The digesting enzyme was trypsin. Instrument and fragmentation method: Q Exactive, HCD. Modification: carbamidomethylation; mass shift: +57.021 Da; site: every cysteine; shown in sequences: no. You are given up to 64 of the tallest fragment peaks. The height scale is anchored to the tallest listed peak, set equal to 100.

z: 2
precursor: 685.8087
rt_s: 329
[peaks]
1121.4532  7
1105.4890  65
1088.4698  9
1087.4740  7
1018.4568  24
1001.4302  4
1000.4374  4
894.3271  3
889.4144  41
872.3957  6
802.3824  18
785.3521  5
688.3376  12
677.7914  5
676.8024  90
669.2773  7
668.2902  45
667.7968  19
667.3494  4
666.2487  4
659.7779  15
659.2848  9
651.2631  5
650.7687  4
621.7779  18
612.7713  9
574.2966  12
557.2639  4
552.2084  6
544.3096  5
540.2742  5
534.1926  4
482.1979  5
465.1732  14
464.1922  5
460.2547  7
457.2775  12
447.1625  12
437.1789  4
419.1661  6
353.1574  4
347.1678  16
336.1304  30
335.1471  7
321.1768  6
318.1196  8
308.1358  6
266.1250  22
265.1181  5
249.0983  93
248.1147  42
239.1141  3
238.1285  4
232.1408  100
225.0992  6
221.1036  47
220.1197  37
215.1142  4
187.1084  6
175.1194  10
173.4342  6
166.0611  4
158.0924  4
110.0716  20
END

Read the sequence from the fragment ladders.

Charge 2+ and m/z 685.8087 put the neutral mass of the precursor at 1369.603 Da.

y ladder from the C-terminus, baseline water + proton = 19.018:
y1 175.1194: +156.1016 = R
y2 232.1408: +57.0214 = G
y3 347.1678: +115.0270 = D
y4 460.2547: +113.0869 = L/I
y5 574.2966: +114.0419 = N
y6 688.3376: +114.0410 = N
y7 802.3824: +114.0448 = N
y8 889.4144: +87.0320 = S
y9 1018.4568: +129.0424 = E
y10 1105.4890: +87.0322 = S
Spacing between the final y ion and MH+: 265.12 = a gap that could be H + Q

From a start of one proton (1.007), the b ions read from the N-terminal end:
b2 266.1250: +265.1177 = a gap that could be H + Q
b3 353.1574: +87.0324 = S
b4 482.1979: +129.0405 = E

From these steps alone: [265.1177 Da]SESNNNLDGR. Each L may be isoleucine.

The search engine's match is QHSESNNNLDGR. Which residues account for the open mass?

- QH: calculated 265.117, observed 265.1177
Its calculated mass is 1369.597 Da, and the precursor gives 1369.603.

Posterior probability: 0.99
Matched peaks:
m/z 110.0716: H immonium
m/z 158.0924: y1-17
m/z 175.1194: y1
m/z 215.1142: y2-17
m/z 225.0992: int. HS
m/z 232.1408: y2
m/z 238.1285: a2
m/z 248.1147: b2-18
m/z 249.0983: b2-17
m/z 266.1250: b2
m/z 335.1471: b3-18
m/z 336.1304: b3-17
m/z 347.1678: y3
m/z 353.1574: b3
m/z 460.2547: y4
m/z 464.1922: b4-18
m/z 465.1732: b4-17
m/z 482.1979: b4
m/z 552.2084: b5-17
m/z 557.2639: y5-17
m/z 574.2966: y5
m/z 612.7713: y11-18(2+)
m/z 621.7779: y11(2+)
m/z 666.2487: b6-17
m/z 676.8024: parent-18(2+)
m/z 688.3376: y6
m/z 785.3521: y7-17
m/z 802.3824: y7
m/z 872.3957: y8-17
m/z 889.4144: y8
m/z 894.3271: b8-17
m/z 1000.4374: y9-18
m/z 1001.4302: y9-17
m/z 1018.4568: y9
m/z 1087.4740: y10-18
m/z 1088.4698: y10-17
m/z 1105.4890: y10
m/z 1121.4532: b10-18